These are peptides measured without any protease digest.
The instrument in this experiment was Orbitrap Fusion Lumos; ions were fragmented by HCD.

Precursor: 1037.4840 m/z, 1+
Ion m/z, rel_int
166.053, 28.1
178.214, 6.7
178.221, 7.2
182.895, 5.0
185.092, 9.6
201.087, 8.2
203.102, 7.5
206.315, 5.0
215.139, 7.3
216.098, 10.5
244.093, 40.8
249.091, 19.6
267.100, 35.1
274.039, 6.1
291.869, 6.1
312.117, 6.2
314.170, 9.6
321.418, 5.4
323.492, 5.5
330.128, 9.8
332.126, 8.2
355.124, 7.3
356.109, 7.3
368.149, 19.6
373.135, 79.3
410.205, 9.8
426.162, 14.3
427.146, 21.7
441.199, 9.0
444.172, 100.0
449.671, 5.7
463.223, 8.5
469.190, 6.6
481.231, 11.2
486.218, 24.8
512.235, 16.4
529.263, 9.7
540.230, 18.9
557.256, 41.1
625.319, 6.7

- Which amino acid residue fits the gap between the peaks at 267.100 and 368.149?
  The spacing comes out at 101.049. That corresponds to threonine (T), residue mass 101.048.

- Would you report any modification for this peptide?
  Yes, it bears oxidation on M9.

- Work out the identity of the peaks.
  166.05 y1 +M[+15.9949] | 267.10 y2 +T | 368.15 y3 +T | 481.23 y4 +L | 244.09 b2 +NE | 373.14 b3 +E | 444.17 b4 +A | 557.26 b5 +L | 203.10 y2-64 | 249.09 y2-18 | 463.22 y4-18 | 426.16 b4-18 | 427.15 b4-17 | 540.23 b5-17 | 216.10 a2 | 529.26 a5 | 201.09 int EA | 215.14 int LT | 312.12 int EEA-18 | 314.17 int EAL | 330.13 int EEA

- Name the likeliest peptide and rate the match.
  1) NEEALLTTM[+15.9949] (99%)